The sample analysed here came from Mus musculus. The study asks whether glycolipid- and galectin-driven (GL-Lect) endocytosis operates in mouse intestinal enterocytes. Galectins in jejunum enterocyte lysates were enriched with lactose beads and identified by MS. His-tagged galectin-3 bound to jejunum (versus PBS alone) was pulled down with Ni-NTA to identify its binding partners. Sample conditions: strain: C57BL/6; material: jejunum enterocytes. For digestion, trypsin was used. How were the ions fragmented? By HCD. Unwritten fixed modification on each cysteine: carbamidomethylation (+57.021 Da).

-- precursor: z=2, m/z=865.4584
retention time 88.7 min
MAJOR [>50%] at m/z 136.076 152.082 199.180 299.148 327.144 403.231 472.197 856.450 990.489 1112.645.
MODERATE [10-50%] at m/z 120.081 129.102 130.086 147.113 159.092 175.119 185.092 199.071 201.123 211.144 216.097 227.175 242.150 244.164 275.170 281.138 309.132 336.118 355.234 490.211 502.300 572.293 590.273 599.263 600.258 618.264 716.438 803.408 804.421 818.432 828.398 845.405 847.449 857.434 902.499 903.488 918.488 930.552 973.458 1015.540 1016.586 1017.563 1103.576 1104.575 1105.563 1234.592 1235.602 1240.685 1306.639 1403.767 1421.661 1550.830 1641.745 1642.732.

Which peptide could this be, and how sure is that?
(ac)-HFYQPIWTLVGAGAK 90%

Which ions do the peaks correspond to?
{"imm. F": 120.081, "y1-18": 129.102, "y1-17": 130.086, "imm. Y": 136.076, "y1": 147.113, "a1": 152.082, "imm. W": 159.092, "y2-17": 201.123, "PI internal": 211.144, "y3": 275.170, "a2": 299.148, "b2-18": 309.132, "b2": 327.144, "y5": 403.231, "b3-18": 472.197, "b3": 490.211, "y6": 502.300, "a4": 590.273, "b4-18": 600.258, "b4": 618.264, "y8": 716.438, "b6": 828.398, "prec-18^2": 856.450, "y9": 902.499, "y11": 1112.645, "y12": 1240.685, "y13": 1403.767, "y14": 1550.830}

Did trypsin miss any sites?
There are none.

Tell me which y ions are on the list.
y1, y3, y5, y6, y8, y9, y11, y12, y13 and y14.

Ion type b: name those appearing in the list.
b2, b3, b4 and b6.

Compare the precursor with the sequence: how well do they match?
Theoretical m/z 865.4567; mass error +2.0 ppm.